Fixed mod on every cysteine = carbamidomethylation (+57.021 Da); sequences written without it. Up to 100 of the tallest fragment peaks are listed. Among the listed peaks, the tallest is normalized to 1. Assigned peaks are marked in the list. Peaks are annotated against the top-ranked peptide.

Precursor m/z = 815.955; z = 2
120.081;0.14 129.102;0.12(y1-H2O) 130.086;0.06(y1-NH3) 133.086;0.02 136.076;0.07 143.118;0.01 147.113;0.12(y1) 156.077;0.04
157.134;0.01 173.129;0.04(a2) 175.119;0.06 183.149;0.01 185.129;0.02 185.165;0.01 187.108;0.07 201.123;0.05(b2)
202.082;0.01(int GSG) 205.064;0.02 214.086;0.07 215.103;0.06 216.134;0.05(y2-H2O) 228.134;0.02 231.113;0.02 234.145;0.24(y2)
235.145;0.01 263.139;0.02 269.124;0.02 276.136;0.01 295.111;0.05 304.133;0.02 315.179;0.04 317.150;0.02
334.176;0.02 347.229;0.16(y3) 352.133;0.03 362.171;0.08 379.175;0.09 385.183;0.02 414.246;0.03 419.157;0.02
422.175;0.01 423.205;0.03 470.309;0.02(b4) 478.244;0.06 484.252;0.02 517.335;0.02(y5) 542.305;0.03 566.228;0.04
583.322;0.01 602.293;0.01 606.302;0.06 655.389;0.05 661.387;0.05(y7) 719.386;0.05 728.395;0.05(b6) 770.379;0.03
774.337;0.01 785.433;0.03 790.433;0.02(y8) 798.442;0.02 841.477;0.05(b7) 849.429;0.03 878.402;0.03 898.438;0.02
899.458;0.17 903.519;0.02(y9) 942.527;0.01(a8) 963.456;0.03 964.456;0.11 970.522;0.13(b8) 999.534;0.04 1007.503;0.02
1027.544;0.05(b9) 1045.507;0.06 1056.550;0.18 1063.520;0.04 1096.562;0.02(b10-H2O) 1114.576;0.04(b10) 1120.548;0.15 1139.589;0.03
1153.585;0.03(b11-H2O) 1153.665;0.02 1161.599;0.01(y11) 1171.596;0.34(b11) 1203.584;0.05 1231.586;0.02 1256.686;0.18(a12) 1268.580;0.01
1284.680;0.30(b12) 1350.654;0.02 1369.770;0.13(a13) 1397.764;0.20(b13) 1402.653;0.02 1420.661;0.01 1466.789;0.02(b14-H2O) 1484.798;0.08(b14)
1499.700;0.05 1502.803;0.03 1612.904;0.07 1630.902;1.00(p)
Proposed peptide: SLLREEIEGSGILSK
Chance of being right: 0.99
Modifications: none; Elemental formula: C70H123N19O25; Calculated mass: 1629.8938 Da; Intensity explained: 56%; Cleavages seen: 11 of 14; Observed mass: 1629.895 Da

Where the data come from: Proteins were cut into peptides with trypsin. Measured on Q Exactive. Note that fragments of known charge are reported as if singly charged.